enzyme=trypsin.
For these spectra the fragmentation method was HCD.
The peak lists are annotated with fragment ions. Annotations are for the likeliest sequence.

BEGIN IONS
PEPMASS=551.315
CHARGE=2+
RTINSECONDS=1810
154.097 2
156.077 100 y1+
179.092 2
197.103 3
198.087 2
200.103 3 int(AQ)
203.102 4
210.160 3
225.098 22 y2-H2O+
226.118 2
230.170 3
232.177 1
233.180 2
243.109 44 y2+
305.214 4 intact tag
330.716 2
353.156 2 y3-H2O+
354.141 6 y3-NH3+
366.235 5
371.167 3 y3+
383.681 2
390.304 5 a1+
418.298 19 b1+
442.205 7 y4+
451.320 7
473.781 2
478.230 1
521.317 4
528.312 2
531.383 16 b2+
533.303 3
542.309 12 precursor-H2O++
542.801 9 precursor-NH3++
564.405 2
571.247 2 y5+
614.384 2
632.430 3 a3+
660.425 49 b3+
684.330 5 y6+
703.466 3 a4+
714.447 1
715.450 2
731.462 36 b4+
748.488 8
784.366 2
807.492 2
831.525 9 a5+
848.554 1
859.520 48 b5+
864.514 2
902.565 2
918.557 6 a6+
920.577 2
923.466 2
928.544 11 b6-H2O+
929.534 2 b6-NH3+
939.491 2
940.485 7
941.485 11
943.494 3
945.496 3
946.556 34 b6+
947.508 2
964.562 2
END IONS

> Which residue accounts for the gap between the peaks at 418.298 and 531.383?
Spacing 113.085 -> leucine or isoleucine (L/I), residue mass 113.084.

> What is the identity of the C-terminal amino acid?
The residue is histidine (H).

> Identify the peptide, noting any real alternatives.
[TMTpro]-LLEAQSH
Confidence: firm

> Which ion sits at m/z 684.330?
Ion: y6+. m/z: 684.330. Corresponds to the last 6 residues (LEAQSH), charge 1+.

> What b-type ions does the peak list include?
b1, b2, b3, b4, b5 and b6.

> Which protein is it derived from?
Spectrin alpha chain, non-erythrocytic 1 (Sptan1, P16546), residues 2079 to 2085.

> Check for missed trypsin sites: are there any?
It has none.